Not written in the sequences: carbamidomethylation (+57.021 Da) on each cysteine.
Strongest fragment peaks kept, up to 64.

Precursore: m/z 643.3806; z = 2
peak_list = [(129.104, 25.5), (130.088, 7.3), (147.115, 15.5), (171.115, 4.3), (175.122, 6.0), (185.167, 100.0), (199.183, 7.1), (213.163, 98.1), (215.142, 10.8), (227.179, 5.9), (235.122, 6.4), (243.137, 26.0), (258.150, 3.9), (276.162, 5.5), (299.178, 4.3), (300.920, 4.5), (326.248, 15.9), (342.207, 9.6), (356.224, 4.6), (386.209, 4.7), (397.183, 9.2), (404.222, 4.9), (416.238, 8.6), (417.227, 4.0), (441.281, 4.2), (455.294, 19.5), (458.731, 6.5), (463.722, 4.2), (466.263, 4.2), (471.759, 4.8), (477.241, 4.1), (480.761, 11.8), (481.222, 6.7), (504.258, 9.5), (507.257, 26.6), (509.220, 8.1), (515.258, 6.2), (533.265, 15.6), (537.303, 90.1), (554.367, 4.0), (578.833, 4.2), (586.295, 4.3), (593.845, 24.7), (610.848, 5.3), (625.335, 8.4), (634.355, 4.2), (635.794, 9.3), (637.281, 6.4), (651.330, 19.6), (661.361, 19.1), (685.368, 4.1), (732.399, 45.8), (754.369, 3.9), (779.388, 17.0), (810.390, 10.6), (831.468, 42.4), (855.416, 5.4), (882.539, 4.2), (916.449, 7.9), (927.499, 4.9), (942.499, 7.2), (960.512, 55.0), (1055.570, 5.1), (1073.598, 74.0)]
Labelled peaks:
m/z 147.115: y1
m/z 276.162: y2
m/z 404.222: y3
m/z 533.265: y4
m/z 661.361: y5
m/z 732.399: y6
m/z 831.468: y7
m/z 416.238: y7(2+)
m/z 960.512: y8
m/z 480.761: y8(2+)
m/z 1073.598: y9
m/z 537.303: y9(2+)
m/z 593.845: y10(2+)
m/z 213.163: b2
m/z 326.248: b3
m/z 455.294: b4
m/z 554.367: b5
m/z 882.539: b8
m/z 129.104: y1-18
m/z 130.088: y1-17
m/z 258.150: y2-18
m/z 386.209: y3-18
m/z 515.258: y4-18
m/z 942.499: y8-18
m/z 471.759: y8-18(2+)
m/z 185.167: a2
m/z 171.115: int(VA)
m/z 199.183: int(II-28)
m/z 215.142: int(IE-28)
m/z 227.179: int(II)
m/z 243.137: int(IE)
m/z 342.207: int(IEV)
m/z 356.224: int(IIE)
Proposed peptides:
- VIIEVAKEQEK (99%)
Monoisotopic mass: 1284.7289 Da | Intensity explained: 77% | Source protein: Co-chaperonin GroES (groES, A0AAW9JQ77) | Residues: 9-19 | Stretches of unproven order: none

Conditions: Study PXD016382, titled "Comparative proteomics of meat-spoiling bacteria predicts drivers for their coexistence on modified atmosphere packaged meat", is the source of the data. Sample details: material: bacterial cells; medium: meat simulation medium; time: exponential growth phase. Digestion of the proteins employed trypsin. Mass spectrometer: Q Exactive HF-X. Fragmentation method: HCD.